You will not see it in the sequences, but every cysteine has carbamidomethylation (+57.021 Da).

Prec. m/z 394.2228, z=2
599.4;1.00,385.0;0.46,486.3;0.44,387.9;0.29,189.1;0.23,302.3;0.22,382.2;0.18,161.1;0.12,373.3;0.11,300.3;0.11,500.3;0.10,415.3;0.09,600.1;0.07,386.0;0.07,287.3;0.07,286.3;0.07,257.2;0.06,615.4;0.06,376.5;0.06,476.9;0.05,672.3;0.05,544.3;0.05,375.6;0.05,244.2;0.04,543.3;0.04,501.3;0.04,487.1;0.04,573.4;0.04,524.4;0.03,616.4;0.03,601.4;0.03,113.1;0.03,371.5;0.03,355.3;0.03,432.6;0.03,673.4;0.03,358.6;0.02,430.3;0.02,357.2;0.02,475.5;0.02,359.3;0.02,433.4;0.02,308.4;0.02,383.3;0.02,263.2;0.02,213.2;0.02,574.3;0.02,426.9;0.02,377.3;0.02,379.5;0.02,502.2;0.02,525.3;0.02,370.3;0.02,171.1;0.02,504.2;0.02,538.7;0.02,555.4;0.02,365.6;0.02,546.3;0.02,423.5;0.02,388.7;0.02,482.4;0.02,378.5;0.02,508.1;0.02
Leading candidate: GMLIEPK (prob. 0.99)
Modifications: none; Molecular formula: C35H62N8O10S; Calculated mass: 786.4310 Da; Error: +0.1 ppm; Explained intensity: 58%; Bond coverage: 4 of 6; Precursor neutral mass: 786.431 Da; Order not fixed by the main ion series: G1-M2, P6-K7
Ion assignments: 244.2 = y2, 373.3 = y3, 486.3 = y4, 599.4 = y5, 300.3 = y5(2+), 189.1 = b2, 302.3 = b3, 415.3 = b4, 544.3 = b5, 355.3 = y3-H2O, 161.1 = a2, 385.0 = precursor-H2O(2+)

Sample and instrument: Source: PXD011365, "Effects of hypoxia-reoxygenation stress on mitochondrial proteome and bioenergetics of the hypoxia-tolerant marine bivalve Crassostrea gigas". Material from Magallana gigas was analysed. The study asks how hypoxia-reoxygenation stress changes mitochondrial function and the mitochondrial proteome and phosphoproteome of the hypoxia-tolerant Pacific oyster. Gill mitochondria from oysters exposed to normoxia (control), 24 h hypoxia, or hypoxia followed by 1 h reoxygenation were analysed. Total mitochondrial proteome (n=3 per condition) and phosphoprotein-enriched fractions (n=5 per condition) were measured. Sample details: material: gill mitochondria; extract: phosphoprotein-enriched mitochondrial proteins. The protease here was trypsin. Fragment tolerance: 0.5 m/z.